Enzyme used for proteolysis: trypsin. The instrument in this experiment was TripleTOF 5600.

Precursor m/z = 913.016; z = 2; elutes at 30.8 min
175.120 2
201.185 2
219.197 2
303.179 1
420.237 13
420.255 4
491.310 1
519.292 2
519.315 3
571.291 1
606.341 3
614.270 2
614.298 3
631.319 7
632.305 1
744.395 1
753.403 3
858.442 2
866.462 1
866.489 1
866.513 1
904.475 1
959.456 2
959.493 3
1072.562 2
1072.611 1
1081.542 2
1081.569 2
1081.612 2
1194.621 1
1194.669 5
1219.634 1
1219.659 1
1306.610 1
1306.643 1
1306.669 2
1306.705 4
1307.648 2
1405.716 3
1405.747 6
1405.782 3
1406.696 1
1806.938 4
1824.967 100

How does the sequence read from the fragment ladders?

Neutral precursor mass: 1824.017 Da, from m/z 913.016 at charge 2+.

y ladder (C-terminus first), start = water + proton (19.018):
y1 175.120: +156.102 = R
y2 303.179: +128.059 = Q
y 631.319: +328.140 = a gap, not read here
y 744.395: +113.076 = L/I
y 858.442: +114.047 = N
y 959.493: +101.051 = T
y 1072.562: +113.069 = L/I
y 1219.634: +147.072 = F
y 1306.669: +87.035 = S
y 1405.747: +99.078 = V
MH+ - last y ion: 419.28 = D with the terminal +304.21

b ladder (N-terminus first), start = proton (1.007):
b1 420.237: +419.230 = D with the terminal +304.21
b2 519.315: +99.078 = V
b3 606.341: +87.026 = S
b4 753.403: +147.062 = F
b5 866.489: +113.086 = L/I
b7 1081.569: +215.080 = a mass that would fit N + T, or Q + S
b8 1194.669: +113.100 = L/I

So far the sequence reads [iTRAQ8plex]-DVSFLTNL<gap 328.140>QR, with masses in place of the unread parts. Mass does not tell L from I, so L stands for either.

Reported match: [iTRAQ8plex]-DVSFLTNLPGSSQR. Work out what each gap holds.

Gap 328.140 -> PGSS (328.138)
The whole peptide comes to 1823.968 Da, against 1824.017 measured.

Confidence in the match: 0.99
Peak identities: precursor at 1824.967 | b1 at 420.237 | y6 at 631.319 | y13 at 1405.747 | b8 at 1194.669 | b4 at 753.403 | y9 at 959.493 | b2 at 519.315 | b3 at 606.341 | y6-NH3 at 614.298 | y12 at 1306.669 | b7 at 1081.569 | y1 at 175.120 | y10 at 1072.562 | y8 at 858.442 | y11 at 1219.634 | b5 at 866.489 | y7 at 744.395 | precursor-NH3++ at 904.475 | a2 at 491.310 | y2 at 303.179